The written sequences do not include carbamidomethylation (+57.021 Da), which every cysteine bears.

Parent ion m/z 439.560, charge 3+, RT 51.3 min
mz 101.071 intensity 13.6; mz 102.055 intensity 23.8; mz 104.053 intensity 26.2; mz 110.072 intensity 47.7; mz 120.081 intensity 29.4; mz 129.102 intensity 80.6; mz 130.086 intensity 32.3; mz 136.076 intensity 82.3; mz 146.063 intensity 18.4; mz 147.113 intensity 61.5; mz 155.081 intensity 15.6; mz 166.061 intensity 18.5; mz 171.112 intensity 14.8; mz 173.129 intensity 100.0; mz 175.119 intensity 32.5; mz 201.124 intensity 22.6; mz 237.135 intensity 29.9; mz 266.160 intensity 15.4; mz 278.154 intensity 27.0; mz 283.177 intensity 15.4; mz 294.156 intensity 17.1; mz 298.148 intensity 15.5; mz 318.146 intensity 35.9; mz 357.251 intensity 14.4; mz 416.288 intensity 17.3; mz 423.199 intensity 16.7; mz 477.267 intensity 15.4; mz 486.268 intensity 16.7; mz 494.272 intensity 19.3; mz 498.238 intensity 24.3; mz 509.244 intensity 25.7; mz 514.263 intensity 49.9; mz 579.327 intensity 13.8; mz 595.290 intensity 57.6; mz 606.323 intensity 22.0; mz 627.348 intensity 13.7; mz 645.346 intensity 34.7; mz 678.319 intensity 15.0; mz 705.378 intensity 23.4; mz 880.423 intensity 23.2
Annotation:
104.053  imm M
110.072  imm H
129.102  y1-H2O
130.086  y1-NH3
136.076  imm Y
147.113  y1
155.081  internal PG
173.129  a2
201.124  b2
237.135  internal VH
278.154  y2
294.156  internal VHG
298.148  y5^2
318.146  internal PGY
423.199  internal HGVQ[Deamidated]
494.272  b5
498.238  y4
509.244  y9^2
595.290  y5
880.423  y8
Assignment: TVVHGVQ[Deamidated]PGYMK
Match confidence: 98%
PTMs: deamidation on Q7
Theoretical neutral mass: 1315.6595 Da
Intensity explained: 65%
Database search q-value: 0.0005
Protein: Aromatic-L-amino-acid decarboxylase (DPMN_011346, A0A9D4N1K3)
Position in protein: 28-39
Neutral mass: 1315.658 Da

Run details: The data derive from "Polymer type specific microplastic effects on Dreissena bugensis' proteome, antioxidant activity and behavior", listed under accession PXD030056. The analysed material came from Dreissena rostriformis bugensis. The peptides result from digestion with trypsin. Instrument used: Q Exactive HF-X.